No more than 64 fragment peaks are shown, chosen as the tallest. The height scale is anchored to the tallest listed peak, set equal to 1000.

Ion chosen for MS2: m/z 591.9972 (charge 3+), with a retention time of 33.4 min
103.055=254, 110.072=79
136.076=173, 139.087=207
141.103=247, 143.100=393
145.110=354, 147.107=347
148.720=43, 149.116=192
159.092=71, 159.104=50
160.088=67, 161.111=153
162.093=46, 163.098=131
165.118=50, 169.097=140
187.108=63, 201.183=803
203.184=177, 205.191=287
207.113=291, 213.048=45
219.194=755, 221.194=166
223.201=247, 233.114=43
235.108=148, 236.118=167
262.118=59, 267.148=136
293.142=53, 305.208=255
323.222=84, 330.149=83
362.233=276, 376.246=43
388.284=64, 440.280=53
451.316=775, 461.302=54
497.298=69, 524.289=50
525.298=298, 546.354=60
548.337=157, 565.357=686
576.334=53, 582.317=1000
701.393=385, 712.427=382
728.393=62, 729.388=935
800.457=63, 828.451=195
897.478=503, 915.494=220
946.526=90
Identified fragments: 136.076 [immonium Y]; 169.097 [int VS-H2O]; 187.108 [int VS]; 207.113 [int SF-CO]; 235.108 [int SF]; 262.118 [int FN]; 362.233 [b1]; 451.316 [y1]; 497.298 [a2]; 525.298 [b2]; 548.337 [y2-NH3]; 565.357 [y2]; 582.317 [b3]; 701.393 [a4]; 712.427 [y3]; 729.388 [b4]; 800.457 [a5]; 828.451 [b5]; 897.478 [b6-H2O]; 915.494 [b6]; 946.526 [y5]
ID: [iTRAQ8plex]-GYGFVSFFNK[iTRAQ8plex]
Assignment confidence: near certain
Share of listed intensity explained: 52% | Bonds covered: 9 of 9 | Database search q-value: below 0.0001 | Neutral mass: 1772.970 Da | Order taken from the database: none

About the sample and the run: Origin (species): Acanthochromis polyacanthus. Sample details: material: whole brain; time: juvenile, 5 weeks old; extract: protein, tryptic peptides, SCX fractionated; mixed channels: control and elevated CO2 (short-term, long-term, inter-generational) for sensitive and tolerant parental phenotypes. The sample was digested using trypsin. These spectra were measured on Q Exactive HF.